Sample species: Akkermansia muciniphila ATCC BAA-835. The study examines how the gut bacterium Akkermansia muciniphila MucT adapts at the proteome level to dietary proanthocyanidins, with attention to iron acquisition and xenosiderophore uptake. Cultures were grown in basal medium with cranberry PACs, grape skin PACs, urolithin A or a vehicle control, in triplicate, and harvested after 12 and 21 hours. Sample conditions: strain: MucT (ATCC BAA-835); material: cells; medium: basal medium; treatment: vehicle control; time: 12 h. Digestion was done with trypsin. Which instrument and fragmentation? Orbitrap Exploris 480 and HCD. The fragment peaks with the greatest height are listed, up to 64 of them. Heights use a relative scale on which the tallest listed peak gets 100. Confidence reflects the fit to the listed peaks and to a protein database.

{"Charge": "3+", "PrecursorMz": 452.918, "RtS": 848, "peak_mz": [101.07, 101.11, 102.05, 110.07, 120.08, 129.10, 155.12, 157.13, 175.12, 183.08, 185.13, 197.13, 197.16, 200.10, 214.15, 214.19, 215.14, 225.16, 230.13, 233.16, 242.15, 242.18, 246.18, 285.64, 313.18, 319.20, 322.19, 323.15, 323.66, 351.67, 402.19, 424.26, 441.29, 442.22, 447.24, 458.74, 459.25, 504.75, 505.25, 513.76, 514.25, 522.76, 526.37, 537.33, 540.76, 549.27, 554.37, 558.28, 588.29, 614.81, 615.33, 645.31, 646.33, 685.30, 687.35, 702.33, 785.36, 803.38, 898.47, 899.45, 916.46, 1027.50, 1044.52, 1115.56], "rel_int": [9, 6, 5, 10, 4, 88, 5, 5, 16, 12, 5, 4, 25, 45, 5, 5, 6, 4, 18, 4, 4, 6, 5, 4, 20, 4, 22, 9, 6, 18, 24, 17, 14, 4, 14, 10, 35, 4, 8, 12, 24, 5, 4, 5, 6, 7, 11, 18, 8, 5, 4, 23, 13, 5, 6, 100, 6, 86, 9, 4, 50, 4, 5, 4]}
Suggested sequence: KIAQLTGGEHFR
How sure: 50%
Next best: KIAQITGGEHFR (confidence 50%)
The I/L forms fit the peaks equally well.
Precursor neutral mass: 1355.732 Da
Fragment ions (first sequence): 101.07 imm. Q | 101.11 a1 | 102.05 imm. E | 110.07 imm. H | 120.08 imm. F | 157.13 int. IA-CO | 175.12 y1 | 185.13 int. IA | 197.13 int. LT-H2O | 200.10 int. AQ | 214.15 int. QL-CO | 214.19 a2 | 215.14 int. LT | 225.16 b2-NH3 | 230.13 y3++ | 242.15 int. QL | 242.18 b2 | 285.64 y4-H2O++ | 313.18 int. IAQ | 319.20 b6-H2O++ | 322.19 y2 | 323.15 y5++ | 351.67 y6++ | 402.19 y7++ | 424.26 b4-NH3 | 441.29 b4 | 442.22 y3-NH3 | 447.24 p-NH3+++ | 458.74 y8++ | 459.25 y3 | 513.76 y9-H2O++ | 514.25 y9-NH3++ | 522.76 y9++ | 526.37 a5 | 537.33 b5-NH3 | 549.27 y10-H2O++ | 554.37 b5 | 558.28 y10++ | 588.29 y4 | 645.31 y5 | 685.30 y6-NH3 | 702.33 y6 | 785.36 y7-H2O | 803.38 y7 | 899.45 y8-NH3 | 916.46 y8 | 1027.50 y9-NH3 | 1044.52 y9 | 1115.56 y10